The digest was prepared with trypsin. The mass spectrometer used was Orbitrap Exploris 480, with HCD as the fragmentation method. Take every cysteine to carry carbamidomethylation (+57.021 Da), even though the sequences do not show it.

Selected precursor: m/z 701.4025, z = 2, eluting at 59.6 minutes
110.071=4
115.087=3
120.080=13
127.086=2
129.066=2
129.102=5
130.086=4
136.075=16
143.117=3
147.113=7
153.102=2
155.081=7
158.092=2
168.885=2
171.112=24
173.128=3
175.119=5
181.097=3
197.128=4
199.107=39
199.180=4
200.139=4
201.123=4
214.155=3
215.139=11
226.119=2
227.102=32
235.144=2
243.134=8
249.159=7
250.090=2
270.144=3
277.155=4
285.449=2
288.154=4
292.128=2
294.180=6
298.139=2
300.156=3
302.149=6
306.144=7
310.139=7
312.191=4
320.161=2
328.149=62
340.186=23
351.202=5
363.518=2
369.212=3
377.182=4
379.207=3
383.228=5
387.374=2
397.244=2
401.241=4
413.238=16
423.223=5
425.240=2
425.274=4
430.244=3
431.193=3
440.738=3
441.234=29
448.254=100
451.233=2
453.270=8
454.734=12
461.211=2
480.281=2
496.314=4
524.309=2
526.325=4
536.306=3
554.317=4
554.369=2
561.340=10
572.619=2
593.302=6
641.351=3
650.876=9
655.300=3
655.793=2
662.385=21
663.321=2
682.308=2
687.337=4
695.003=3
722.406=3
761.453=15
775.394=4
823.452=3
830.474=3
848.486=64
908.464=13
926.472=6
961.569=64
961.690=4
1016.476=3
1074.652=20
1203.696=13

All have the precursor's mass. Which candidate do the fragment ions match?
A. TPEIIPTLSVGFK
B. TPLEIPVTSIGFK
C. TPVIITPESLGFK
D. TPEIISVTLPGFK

TPEIISVTLPGFK, listed as D.

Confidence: 99%
Fragment matches:
y1	147.11
y2	294.18
y3	351.20
y4	448.25
y5	561.34
y6	662.39
y7	761.45
y8	848.49
y9	961.57
y10	1074.65
y11	1203.70
y12++	650.88
b2	199.11
b3	328.15
b4	441.23
b5	554.32
b6	641.35
y1-H2O	129.10
y1-NH3	130.09
y2-NH3	277.16
y4-H2O	430.24
y8-H2O	830.47
b2-H2O	181.10
b3-H2O	310.14
b4-H2O	423.22
b5-H2O	536.31
b7-H2O	722.41
b8-H2O	823.45
a2	171.11
a3	300.16
a4	413.24
a5	526.33
internal PG-CO	127.09
internal PG	155.08
internal IS-CO	173.13
internal TL-H2O	197.13
internal IS	201.12
internal TL	215.14
internal PE	227.10
internal EI	243.13
internal SVT-H2O	270.14
internal SVT	288.15
internal PGF	302.15
internal TLP	312.19
internal PEI	340.19
internal TLPG	369.21
internal ISVT	401.24
internal PEII	453.27
Imm-F	120.08